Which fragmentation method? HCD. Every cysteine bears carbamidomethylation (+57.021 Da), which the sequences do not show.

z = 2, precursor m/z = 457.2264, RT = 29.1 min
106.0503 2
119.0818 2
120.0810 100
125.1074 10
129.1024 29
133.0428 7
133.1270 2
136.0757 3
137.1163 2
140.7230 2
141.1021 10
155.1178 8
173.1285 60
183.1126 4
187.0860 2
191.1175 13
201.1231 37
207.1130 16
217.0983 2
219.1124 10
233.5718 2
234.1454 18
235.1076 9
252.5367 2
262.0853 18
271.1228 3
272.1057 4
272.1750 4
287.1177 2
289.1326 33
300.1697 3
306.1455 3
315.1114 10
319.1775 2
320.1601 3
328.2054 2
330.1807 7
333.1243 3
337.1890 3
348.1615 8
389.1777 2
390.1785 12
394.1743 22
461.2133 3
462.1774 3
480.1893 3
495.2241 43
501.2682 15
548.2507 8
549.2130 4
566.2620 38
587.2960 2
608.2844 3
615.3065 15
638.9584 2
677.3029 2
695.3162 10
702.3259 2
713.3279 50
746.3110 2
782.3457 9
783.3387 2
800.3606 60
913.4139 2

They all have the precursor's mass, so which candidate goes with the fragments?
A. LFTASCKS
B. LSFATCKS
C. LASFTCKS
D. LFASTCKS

B, namely LSFATCKS. Matched b and y ion counts: 4 for A, 8 for B, 5 for C and 5 for D.

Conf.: high, 99%
Peak annotations: 106.0503 y1; 120.0810 imm(F); 133.0428 imm(C(cam)); 173.1285 a2; 183.1126 b2-H2O; 191.1175 int. FA-CO; 201.1231 b2; 207.1130 int. SF-CO; 217.0983 int. SF-H2O; 219.1124 int. FA; 234.1454 y2; 235.1076 int. SF; 262.0853 int. TC; 289.1326 int. CK; 306.1455 int. SFA; 315.1114 int. ATC-H2O; 320.1601 int. FAT; 330.1807 b3-H2O; 333.1243 int. ATC; 348.1615 y6-H2O^2; 390.1785 int. TCK; 394.1743 y3; 480.1893 int. FATC; 495.2241 y4; 548.2507 y5-H2O; 566.2620 y5; 695.3162 y6-H2O; 713.3279 y6; 782.3457 y7-H2O; 783.3387 y7-NH3; 800.3606 y7